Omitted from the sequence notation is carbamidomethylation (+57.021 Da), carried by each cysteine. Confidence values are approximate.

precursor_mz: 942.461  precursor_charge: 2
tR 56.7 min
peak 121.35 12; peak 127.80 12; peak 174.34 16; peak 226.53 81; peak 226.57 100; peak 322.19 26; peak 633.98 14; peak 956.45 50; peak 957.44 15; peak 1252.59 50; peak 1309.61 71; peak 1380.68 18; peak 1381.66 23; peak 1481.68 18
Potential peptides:
1. TSTLTAGPAGAPYASTDFR - very likely
Mods: none | Elemental formula: C82H126N22O29 | Theoretical neutral mass: 1882.9061 Da | Share of listed intensity explained: 46% | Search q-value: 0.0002 | Order not fixed by the main ion series: T1-L4, P8-A11, P12-D17, F18-R19
Assigned peaks: {"y2": 322.19, "y8": 956.45, "y12": 1252.59, "y13": 1309.61, "y14": 1380.68, "y15": 1481.68}

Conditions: Sample from Fomitopsis pinicola. The digesting enzyme was trypsin. Spectra were acquired on Orbitrap Exploris 480.